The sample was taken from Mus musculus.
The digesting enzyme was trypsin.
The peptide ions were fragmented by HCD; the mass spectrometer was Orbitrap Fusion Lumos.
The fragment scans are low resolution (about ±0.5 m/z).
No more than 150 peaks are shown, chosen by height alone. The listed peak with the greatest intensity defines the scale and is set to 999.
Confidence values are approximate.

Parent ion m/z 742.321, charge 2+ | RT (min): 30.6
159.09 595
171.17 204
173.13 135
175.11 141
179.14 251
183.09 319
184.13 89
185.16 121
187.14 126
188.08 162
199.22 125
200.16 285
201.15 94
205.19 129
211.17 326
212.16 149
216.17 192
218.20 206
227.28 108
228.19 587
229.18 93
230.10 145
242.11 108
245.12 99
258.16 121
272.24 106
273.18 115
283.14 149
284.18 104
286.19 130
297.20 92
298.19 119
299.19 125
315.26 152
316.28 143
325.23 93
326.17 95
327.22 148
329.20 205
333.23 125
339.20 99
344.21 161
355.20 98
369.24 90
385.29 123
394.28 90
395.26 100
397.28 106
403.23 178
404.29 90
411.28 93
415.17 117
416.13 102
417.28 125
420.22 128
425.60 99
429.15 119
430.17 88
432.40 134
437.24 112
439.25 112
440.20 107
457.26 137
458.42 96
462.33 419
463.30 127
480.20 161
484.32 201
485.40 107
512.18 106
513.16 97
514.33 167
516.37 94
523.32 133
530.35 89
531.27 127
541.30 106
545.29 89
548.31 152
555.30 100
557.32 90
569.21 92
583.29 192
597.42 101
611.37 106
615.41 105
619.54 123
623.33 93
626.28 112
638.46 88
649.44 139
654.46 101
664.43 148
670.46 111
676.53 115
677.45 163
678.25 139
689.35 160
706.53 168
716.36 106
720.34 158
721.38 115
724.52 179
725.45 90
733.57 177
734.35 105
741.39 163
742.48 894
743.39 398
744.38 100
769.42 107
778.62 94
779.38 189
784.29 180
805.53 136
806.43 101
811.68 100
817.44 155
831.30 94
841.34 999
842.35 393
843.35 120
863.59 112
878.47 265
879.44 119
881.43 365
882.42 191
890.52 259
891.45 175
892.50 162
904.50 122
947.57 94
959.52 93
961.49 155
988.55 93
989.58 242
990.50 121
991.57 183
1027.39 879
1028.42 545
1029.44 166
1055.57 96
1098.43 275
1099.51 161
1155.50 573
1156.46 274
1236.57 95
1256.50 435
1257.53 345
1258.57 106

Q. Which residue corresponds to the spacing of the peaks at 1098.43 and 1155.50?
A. A gap of 57.07 fits glycine (G), residue mass 57.02.

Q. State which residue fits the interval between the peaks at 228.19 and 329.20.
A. The residue mass of threonine (T) is 101.05, which matches the gap of 101.01.

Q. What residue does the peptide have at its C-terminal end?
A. Lysine (K)

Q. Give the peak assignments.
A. 218.20: y2, 462.33: y4, 623.33: y5, 784.29: y6, 841.34: y7, 1027.39: y8, 1098.43: y9, 1155.50: y10, 1256.50: y11, 228.19: b2, 329.20: b3, 457.26: b5, 211.17: b2-NH3, 369.24: b4-NH3, 439.25: b5-H2O, 626.28: b6-NH3, 200.16: a2 or y2-H2O, 733.57: parent-H2O 2+, 159.09: immonium W, 463.30: y4 13C, 842.35: y7 13C, 1028.42: y8 13C, 1099.51: y9 13C, 1156.46: y10 13C, 1257.53: y11 13C

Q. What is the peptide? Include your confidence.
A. LNTGAWGC(cm)C(cm)PFAK - high, 99%

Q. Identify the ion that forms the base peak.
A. Peak at m/z 841.34, assigned y7: the last 7 residues (GCCPFAK), charge 1+.